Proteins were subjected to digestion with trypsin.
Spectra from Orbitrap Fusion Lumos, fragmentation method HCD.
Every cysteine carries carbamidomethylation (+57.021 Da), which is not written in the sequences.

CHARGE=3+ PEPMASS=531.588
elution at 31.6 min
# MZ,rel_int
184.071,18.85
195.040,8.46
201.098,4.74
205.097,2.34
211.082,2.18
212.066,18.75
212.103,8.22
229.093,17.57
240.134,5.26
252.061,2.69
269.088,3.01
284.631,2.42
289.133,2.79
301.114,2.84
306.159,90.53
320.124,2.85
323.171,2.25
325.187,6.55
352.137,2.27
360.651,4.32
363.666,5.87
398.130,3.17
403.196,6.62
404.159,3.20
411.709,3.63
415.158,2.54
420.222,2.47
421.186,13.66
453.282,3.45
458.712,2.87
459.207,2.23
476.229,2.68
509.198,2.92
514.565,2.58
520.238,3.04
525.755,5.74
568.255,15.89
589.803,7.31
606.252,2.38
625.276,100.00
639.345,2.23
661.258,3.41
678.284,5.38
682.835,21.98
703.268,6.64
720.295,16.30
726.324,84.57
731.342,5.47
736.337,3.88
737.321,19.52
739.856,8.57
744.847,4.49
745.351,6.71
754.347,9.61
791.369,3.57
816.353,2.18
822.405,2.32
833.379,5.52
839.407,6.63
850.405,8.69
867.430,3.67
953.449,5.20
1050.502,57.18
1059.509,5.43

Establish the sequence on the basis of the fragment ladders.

The neutral mass is 1591.742 Da for the 3+ precursor at m/z 531.588.

The y-ion series, read from the C-terminus, with a start of 19.018 (water plus a proton):
y2 306.159: +287.141 = a gap that could be M + R, or T + W
y3 421.186: +115.027 = D
y4 568.255: +147.069 = F
y5 625.276: +57.021 = G
y6 726.324: +101.048 = T
y7 839.407: +113.083 = L/I
y8 953.449: +114.042 = N
y9 1050.502: +97.053 = P
Difference between MH+ and the last y ion: 542.25 = a gap, left open

b ions, from the N-terminus, starting at a proton (1.007):
b2 229.093: +228.086 = a gap that could be M + P, or N + N
b? 415.158: +186.065 = a gap that could be W, or A + D, or E + G
b? 754.347: +339.189 = a gap, left open
b? 867.430: +113.083 = L/I

Across the two ladders, b 415.158 to the complement of y 1050.502: 128.10 = K

Reading, N- to C-terminus: [228.086 Da][186.065 Da]KPNLTGFD[287.141 Da] (unresolved stretches are given as masses). L stands for leucine or isoleucine, which have the same mass.

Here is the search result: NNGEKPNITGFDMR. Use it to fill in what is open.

228.086: NN, 228.086 by calculation
186.065: GE, 186.064 by calculation
287.141: MR, 287.142 by calculation
Peptide mass: 1591.741 Da (calculated).

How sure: almost certain, 99%
Annotated peaks: 625.276 y5; 306.159 y2; 726.324 y6; 1050.502 y9; 682.835 y12++; 737.321 b7-NH3; 212.066 b2-NH3; 229.093 b2; 568.255 y4; 421.186 y3; 754.347 b7; 850.405 b8-NH3; 739.856 y13++; 212.103 PN internal; 589.803 y10++; 839.407 y7; 325.187 PNI internal; 363.666 y6++; 525.755 y9++; 731.342 y13-NH3++; 953.449 y8; 201.098 a2; 736.337 b7-H2O; 867.430 b8; 453.282 KPNI internal; 404.159 y3-NH3; 398.130 b4-NH3; 269.088 b3-NH3; 320.124 GFD internal; 301.114 NGE internal; 289.133 y2-NH3; 476.229 b9-NH3++; 415.158 b4; 284.631 y4++; 205.097 GF internal; 211.082 b2-H2O